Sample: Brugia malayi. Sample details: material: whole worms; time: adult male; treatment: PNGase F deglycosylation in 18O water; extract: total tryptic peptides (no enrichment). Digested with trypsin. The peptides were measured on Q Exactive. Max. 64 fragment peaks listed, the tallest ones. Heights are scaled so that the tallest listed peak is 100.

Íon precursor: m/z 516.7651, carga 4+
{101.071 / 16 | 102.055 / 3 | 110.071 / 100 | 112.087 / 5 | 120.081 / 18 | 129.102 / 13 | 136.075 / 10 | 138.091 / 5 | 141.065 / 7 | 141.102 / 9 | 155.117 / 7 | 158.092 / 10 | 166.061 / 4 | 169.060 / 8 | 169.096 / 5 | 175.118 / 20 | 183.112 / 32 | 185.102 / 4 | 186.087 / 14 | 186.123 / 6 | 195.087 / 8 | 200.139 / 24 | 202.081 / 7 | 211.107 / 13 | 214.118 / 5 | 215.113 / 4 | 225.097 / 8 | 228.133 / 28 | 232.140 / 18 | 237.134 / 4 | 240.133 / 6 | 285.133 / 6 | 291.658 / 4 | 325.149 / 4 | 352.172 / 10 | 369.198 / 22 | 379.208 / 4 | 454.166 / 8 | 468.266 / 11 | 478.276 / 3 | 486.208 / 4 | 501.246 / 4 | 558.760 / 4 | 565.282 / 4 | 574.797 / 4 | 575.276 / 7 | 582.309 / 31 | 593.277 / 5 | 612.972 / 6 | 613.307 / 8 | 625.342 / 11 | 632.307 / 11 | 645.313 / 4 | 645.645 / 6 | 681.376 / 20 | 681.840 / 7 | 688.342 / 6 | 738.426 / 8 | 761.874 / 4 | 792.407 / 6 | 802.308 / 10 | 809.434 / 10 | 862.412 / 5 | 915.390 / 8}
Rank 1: LNLSNFHSNDLQVNVHGR (near certain, 99%)
Modified residues: none; Chemical formula: C88H138N30O28; Monoisotopic mass: 2063.0297 Da; Error: +0.8 ppm; Species: Brugia malayi; Neutral mass: 2063.031 Da; Order not shown by the fragments: L1-N2, S4-N5, H7-L11
Fragment assignments: 175.118 (y1 +R) | 232.140 (y2 +G) | 369.198 (y3 +H) | 185.102 (y3^2) | 468.266 (y4 +V) | 582.309 (y5 +N) | 291.658 (y5^2) | 681.376 (y6 +V) | 809.434 (y7 +Q) | 688.342 (y12^2) | 761.874 (y13^2 +F) | 862.412 (y15^2 +SN) | 575.276 (y15^3) | 612.972 (y16^3 +L) | 228.133 (b2 +LN) | 158.092 (y1-NH3) | 215.113 (y2-NH3) | 352.172 (y3-NH3) | 565.282 (y5-NH3) | 792.407 (y7-NH3) | 211.107 (b2-NH3) | 200.139 (a2) | 186.123 (int(VN-CO)) | 195.087 (int(HG)) | 202.081 (int(SN)) | 214.118 (int(VN)) | 225.097 (int(HS)) | 237.134 (int(VH)) | 285.133 (int(FH)) | 454.166 (int(HSND)) | 486.208 (int(SNFH)) | 101.071 (immonium Q) | 110.071 (immonium H) | 112.087 (immonium R-NH3) | 120.081 (immonium F) | 613.307 (y16^3 M+1)
Probable co-eluting peptide: ANVDEGSHLFVFGR [z=3] - 186.087 (b2) | 379.208 (y3) | 478.276 (y4) | 625.342 (y5) | 738.426 (y6)